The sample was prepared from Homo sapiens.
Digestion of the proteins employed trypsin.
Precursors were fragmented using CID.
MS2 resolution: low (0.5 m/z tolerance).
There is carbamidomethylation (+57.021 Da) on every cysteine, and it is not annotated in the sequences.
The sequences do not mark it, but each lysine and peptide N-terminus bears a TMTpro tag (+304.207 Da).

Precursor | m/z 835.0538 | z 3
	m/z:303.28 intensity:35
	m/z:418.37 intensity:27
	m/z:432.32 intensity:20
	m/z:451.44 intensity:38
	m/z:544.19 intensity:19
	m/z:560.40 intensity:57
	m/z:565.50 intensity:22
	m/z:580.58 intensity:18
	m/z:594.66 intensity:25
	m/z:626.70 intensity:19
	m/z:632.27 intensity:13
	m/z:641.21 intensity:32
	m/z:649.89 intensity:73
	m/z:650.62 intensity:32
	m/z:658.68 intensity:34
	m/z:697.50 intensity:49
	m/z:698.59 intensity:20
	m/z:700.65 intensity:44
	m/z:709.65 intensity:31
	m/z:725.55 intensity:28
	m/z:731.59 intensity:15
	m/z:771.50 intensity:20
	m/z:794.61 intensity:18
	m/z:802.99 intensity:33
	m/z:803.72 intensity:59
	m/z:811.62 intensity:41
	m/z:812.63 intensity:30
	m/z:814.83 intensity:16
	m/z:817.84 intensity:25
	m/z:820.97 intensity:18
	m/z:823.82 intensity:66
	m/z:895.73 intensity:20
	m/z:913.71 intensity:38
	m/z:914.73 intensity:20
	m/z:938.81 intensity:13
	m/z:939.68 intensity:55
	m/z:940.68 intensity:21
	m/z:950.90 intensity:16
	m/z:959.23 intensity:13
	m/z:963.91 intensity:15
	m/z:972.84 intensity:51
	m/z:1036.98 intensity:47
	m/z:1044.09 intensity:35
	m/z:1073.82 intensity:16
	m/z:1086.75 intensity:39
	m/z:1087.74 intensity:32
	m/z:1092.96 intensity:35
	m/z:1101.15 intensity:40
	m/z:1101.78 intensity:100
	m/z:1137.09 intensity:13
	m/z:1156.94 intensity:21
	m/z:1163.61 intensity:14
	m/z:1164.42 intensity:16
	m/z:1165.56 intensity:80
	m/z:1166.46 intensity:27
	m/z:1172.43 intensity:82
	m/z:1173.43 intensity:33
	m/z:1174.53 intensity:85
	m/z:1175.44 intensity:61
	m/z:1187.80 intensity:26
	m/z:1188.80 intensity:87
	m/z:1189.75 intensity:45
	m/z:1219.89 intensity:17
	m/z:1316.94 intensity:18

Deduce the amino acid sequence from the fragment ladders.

Precursor (3+) at m/z 835.0538: neutral mass 2502.140 Da.

y ladder, read from the C-terminal end, beginning with water plus a proton (19.018):
y2 303.28: +284.26 = maybe F + H, or H + M(+15.99), or Q + R; order not shown
y3 432.32: +129.04 = E
y4 560.40: +128.08 = Q
y5 697.50: +137.10 = H
y6 811.62: +114.12 = N
y7 939.68: +128.06 = Q
y8 1086.75: +147.07 = F
y9 1187.80: +101.05 = T
Last y -> MH+ (whole peptide): 1315.35 = an unassigned stretch

From a start of one proton (1.007), the b ions read from the N-terminal end:
b1 418.37: +417.36 = L/I with the terminal +304.21
b2 565.50: +147.13 = F
b3 725.55: +160.05 = C(+57.02)
b5 913.71: +188.16 = maybe G + M, or S + T; order not shown
b6 1073.82: +160.11 = C(+57.02)
b7 1188.80: +114.98 = D
b8 1316.94: +128.14 = Q

What the steps support is LFC{188.16}CDQTFQNHQE{284.26}; they leave the rest open. Any L could be I.

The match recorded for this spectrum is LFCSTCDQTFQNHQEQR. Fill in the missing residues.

188.16 = ST (calculated 188.080)
284.26 = QR (calculated 284.160)
Total: 2502.134 Da calculated, 2502.140 Da from the precursor.

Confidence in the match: 99%
Peak assignments: 303.28 y2, 432.32 y3, 560.40 y4, 697.50 y5, 811.62 y6, 939.68 y7, 1086.75 y8, 544.19 y8(2+), 1187.80 y9, 594.66 y9(2+), 658.68 y10(2+), 418.37 b1, 565.50 b2, 725.55 b3, 913.71 b5, 1073.82 b6, 1188.80 b7, 1316.94 b8, 709.65 b9(2+), 972.84 b13(2+), 1101.15 b15(2+), 700.65 b9-H2O(2+), 794.61 b4-H2O or y6-NH3, 698.59 y5 13C, 914.73 b5 13C, 940.68 y7 13C, 1087.74 y8 13C, 1189.75 b7 13C